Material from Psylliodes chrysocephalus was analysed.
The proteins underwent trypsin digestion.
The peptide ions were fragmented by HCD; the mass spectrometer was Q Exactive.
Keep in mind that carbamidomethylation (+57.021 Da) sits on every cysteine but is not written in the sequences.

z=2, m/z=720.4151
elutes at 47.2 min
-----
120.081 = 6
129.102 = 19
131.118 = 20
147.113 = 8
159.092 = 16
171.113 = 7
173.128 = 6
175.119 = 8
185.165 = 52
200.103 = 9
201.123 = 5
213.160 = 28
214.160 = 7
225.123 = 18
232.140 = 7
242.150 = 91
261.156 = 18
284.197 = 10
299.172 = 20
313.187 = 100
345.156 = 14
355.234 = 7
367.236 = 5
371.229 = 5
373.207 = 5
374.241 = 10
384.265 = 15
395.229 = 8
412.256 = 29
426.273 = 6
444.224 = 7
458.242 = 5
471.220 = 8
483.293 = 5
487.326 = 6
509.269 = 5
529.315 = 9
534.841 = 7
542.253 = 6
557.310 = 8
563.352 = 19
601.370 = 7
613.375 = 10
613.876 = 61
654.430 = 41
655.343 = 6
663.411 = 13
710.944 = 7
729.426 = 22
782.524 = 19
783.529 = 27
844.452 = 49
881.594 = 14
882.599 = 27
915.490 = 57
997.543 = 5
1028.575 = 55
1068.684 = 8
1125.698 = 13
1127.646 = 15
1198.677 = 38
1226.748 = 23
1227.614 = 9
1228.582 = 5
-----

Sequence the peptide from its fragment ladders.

Neutral mass 1438.816 Da (precursor m/z 720.4151, 2+).

Reading from the C-terminal end, the y series starts at water plus a proton (19.018):
y1 147.113: +128.095 = K
y2 261.156: +114.043 = N
y3 374.241: +113.085 = L/I
y4 487.326: +113.085 = L/I
y5 601.370: +114.044 = N
y ion 729.426: +128.056 = a gap that could be Q, or A + G
y ion 844.452: +115.026 = a gap consistent with D
y ion 915.490: +71.038 = A
y ion 1028.575: +113.085 = L/I
y ion 1127.646: +99.071 = V
y ion 1198.677: +71.031 = A
Subtract the last y ion from the whole peptide (MH+): 241.15 = a gap that could be L/I + Q

b series read N-terminus first; origin at a proton (1.007):
b2 242.150: +241.143 = a gap that could be L/I + Q
b3 313.187: +71.037 = A
b4 412.256: +99.069 = V

Reading, N- to C-terminus: <241.143>AVLA<115.026><128.056>NLLNK (unresolved stretches are given as masses). L = Leu or Ile.

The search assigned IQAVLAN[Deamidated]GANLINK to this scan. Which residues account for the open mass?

Gap 241.143 -> IQ (241.143)
Gap 115.026 -> N[Deamidated] (115.027)
Gap 128.056 -> GA (128.059)
Its calculated mass is 1438.814 Da, and the precursor gives 1438.816.

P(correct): 0.99
Fragment matches:
y1: 147.113
y2: 261.156
y3: 374.241
y4: 487.326
y5: 601.370
y7: 729.426
y8: 844.452
y9: 915.490
y10: 1028.575
y11: 1127.646
y12: 1198.677
b2: 242.150
b3: 313.187
b4: 412.256
y1-H2O: 129.102
b2-NH3: 225.123
b4-NH3: 395.229
internal AV: 171.113
internal VL-CO: 185.165
internal QA: 200.103
internal VL: 213.160
internal AVL: 284.197
internal QAV: 299.172
internal AVLA: 355.234